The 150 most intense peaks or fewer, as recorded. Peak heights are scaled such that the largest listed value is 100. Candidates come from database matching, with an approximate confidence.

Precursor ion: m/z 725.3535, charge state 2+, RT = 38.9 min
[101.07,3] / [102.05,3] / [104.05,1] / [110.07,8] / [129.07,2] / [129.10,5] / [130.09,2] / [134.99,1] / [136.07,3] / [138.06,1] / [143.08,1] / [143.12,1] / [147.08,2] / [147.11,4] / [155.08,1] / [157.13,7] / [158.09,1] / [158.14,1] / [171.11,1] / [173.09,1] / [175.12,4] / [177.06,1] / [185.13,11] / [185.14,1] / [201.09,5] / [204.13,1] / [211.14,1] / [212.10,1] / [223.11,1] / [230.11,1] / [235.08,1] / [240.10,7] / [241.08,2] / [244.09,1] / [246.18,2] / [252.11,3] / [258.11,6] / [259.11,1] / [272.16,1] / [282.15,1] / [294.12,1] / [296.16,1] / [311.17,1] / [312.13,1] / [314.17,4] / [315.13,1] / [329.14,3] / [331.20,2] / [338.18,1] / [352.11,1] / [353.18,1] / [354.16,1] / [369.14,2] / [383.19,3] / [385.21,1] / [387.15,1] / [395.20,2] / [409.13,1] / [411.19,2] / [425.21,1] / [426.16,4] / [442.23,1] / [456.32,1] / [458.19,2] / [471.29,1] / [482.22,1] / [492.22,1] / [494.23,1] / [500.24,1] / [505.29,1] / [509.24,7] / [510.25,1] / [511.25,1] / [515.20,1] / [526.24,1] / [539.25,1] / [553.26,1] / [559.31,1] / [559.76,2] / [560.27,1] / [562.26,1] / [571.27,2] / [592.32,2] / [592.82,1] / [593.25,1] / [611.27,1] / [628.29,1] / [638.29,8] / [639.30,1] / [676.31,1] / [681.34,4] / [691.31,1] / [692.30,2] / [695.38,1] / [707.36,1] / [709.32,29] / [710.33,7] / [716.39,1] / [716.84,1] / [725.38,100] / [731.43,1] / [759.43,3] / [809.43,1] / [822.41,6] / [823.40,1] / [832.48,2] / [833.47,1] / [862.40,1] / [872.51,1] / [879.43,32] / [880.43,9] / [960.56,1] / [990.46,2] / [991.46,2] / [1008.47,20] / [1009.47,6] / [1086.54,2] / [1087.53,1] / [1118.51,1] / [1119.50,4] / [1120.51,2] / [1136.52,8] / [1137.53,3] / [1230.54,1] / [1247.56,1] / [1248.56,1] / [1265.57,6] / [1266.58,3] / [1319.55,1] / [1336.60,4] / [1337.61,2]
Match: IAEQEGIAENGYR
Certainty: 99%
Precursor mass error: +2.0 ppm | Share of listed intensity explained: 57% | Backbone bonds with an ion: 12 of 12 | Protein match: Hit family protein (VC_1897, Q9KQV1) | Species: Vibrio cholerae | Neutral mass: 1448.692 Da | Order not shown by the fragments: none
Peak assignments:
mz,ion
175.12,y1
338.18,y2
395.20,y3
509.24,y4
638.29,y5
709.32,y6
822.41,y7
879.43,y8
1008.47,y9
1136.52,y10
1265.57,y11
1336.60,y12
185.13,b2
314.17,b3
442.23,b4
571.27,b5
628.29,b6
158.09,y1-NH3
492.22,y4-NH3
691.31,y6-H2O
692.30,y6-NH3
862.40,y8-NH3
990.46,y9-H2O
1118.51,y10-H2O
1119.50,y10-NH3
559.76,y10-H2O++
1247.56,y11-H2O
296.16,b3-H2O
553.26,b5-H2O
611.27,b6-NH3
157.13,a2
143.12,internal GI-CO
171.11,internal GI
173.09,internal AE-CO
201.09,internal AE
230.11,internal EQ-CO
240.10,internal EQ-H2O
244.09,internal EN
258.11,internal EQ
315.13,internal QEG
329.14,internal AEQ
369.14,internal EQE-H2O
387.15,internal EQE
458.19,internal AEQE
101.07,immonium Q
102.05,immonium E
136.07,immonium Y
158.14,a2 iso1
259.11,internal EQ iso1
510.25,y4 iso1
560.27,y10-H2O++ iso1
710.33,y6 iso1
880.43,y8 iso1
991.46,y9-H2O iso1
1009.47,y9 iso1
1120.51,y10-NH3 iso1
1137.53,y10 iso1
1266.58,y11 iso1
1337.61,y12 iso1

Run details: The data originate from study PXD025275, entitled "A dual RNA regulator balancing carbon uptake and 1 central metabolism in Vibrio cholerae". The sample originates from Vibrio cholerae O1 biovar El Tor str. N16961. Sample conditions: material: cell lysate immunoprecipitate; genotype: wild type with SPA-tagged vcdP over-expression plasmid; treatment: anti-FLAG pull-down; medium: LB; time: mid-log phase. Digest: trypsin. Fragment spectra were generated by HCD and measured on Q Exactive Plus.